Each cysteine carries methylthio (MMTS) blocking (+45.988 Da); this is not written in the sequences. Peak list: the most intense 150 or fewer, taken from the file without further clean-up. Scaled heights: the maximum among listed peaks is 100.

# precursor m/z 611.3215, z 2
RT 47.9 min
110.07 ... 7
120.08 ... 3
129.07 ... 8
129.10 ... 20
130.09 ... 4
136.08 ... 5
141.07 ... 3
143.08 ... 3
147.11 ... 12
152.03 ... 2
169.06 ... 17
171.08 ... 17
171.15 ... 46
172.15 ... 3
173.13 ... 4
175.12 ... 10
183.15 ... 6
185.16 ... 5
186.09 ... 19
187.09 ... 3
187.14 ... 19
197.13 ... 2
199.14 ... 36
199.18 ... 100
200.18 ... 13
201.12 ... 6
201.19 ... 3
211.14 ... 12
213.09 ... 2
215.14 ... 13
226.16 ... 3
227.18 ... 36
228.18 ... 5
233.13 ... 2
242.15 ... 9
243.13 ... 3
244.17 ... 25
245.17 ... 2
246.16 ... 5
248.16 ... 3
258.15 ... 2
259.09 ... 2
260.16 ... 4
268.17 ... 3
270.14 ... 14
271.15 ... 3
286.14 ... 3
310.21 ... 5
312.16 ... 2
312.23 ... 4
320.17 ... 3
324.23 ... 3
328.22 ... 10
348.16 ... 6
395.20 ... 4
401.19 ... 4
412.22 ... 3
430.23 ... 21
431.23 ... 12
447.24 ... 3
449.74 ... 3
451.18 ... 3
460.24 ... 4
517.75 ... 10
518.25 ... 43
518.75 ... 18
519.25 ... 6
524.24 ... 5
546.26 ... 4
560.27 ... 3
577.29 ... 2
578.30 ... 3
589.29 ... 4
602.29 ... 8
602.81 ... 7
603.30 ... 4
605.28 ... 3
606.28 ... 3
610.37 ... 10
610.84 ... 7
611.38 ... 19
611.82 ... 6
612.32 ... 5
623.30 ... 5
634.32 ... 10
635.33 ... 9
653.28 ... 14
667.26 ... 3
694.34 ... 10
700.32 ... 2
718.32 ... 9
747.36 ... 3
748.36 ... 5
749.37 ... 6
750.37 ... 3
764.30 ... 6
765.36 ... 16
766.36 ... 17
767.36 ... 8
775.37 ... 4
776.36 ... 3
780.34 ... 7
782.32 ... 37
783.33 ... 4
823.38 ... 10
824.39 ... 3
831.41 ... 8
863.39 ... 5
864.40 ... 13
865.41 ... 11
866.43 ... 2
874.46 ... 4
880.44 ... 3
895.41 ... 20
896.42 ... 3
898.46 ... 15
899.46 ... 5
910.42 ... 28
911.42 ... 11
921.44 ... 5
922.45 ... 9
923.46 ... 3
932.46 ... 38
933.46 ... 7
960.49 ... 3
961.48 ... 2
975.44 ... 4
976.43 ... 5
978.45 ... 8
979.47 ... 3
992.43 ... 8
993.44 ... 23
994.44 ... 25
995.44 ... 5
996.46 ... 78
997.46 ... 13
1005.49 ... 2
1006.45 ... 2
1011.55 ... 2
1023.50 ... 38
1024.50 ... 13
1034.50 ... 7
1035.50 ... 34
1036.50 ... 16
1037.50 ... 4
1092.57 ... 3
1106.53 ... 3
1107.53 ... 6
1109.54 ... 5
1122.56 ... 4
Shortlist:
1. VVLSEAYTDPK, probability 0.99
PTMs: none
Elemental formula: C55H88N12O19
Share of listed intensity explained: 20%
Backbone bonds with an ion: 9 of 10
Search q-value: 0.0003
From protein: Tumor necrosis factor receptor type 1-associated DEATH domain protein (Tradd, A0ABK0LCX6)
Position in protein: 26-36
Taxon: Rattus norvegicus
Precursor neutral mass: 1220.628 Da
Peak annotations: 171.15: a2, 1023.50: y9, 199.14: b2, 910.42: y8, 244.17: y2, 129.10: y1-H2O, 1024.50: y9 isotope, 147.11: y1, 911.42: y8 isotope, 694.34: y6, 823.38: y7, 602.81: prec-NH3^2, 136.08: imm. Y, 623.30: y5, 1122.56: y10, 130.09: y1-NH3, 460.24: y4, 312.23: b3, 824.39: y7 isotope, 226.16: y2-H2O, 172.15: a2 isotope, 1005.49: y9-H2O, 245.17: y2 isotope, 312.16: y5^2
Looks chimeric with: LITLEEEM(+15.99)TK, charge 2, m/z 611.82; its peaks: 227.18: b2, 248.16: y2, 328.22: b3, 395.20: y3, 524.24: y4, 653.28: y5, 782.32: y6, 895.41: y7, 996.46: y8, 1109.54: y9

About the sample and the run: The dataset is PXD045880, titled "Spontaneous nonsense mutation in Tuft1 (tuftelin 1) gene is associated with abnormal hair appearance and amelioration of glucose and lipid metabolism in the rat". The sample is from Rattus norvegicus. Proteolytic enzyme: trypsin. Measured on Orbitrap Exploris 480 (HCD).